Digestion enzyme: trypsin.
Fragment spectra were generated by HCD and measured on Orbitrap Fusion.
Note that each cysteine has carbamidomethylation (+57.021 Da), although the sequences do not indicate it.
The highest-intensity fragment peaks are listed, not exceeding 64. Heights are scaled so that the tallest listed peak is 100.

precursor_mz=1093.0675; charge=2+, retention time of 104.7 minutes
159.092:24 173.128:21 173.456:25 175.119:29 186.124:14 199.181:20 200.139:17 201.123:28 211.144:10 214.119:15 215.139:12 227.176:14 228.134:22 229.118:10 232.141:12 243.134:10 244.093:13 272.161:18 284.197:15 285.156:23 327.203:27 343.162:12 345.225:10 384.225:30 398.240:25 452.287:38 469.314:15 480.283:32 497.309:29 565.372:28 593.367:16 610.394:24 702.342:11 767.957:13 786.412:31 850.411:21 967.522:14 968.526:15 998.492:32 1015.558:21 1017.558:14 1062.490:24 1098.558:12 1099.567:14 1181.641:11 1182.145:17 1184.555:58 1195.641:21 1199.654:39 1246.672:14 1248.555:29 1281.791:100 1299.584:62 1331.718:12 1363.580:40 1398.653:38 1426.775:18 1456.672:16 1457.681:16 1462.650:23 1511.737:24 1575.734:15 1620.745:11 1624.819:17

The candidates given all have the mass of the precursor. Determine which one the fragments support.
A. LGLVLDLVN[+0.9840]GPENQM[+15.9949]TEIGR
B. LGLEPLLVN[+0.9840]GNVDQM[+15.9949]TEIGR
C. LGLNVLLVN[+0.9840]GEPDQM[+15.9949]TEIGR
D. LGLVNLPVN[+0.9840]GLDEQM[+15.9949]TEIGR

LGLNVLLVN[+0.9840]GEPDQM[+15.9949]TEIGR, candidate C. For the b and y ions, the match counts are 5 for A, 5 for B, 13 for C and 8 for D.

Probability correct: 0.99
Fragment matches: 175.119 -> y1+; 232.141 -> y2+; 345.225 -> y3+; 850.411 -> y7+; 1062.490 -> y9+; 1248.555 -> y11+; 1363.580 -> y12+; 1462.650 -> y13+; 1575.734 -> y14+; 284.197 -> b3+; 398.240 -> b4+; 497.309 -> b5+; 610.394 -> b6+; 786.412 -> y7-CH4SO+; 998.492 -> y9-CH4SO+; 1184.555 -> y11-CH4SO+; 1299.584 -> y12-CH4SO+; 1398.653 -> y13-CH4SO+; 1511.737 -> y14-CH4SO+; 1624.819 -> y15-CH4SO+; 480.283 -> b5-NH3+; 593.367 -> b6-NH3+; 469.314 -> a5+; 285.156 -> int(GLN); 327.203 -> int(LNV); 384.225 -> int(GLNV)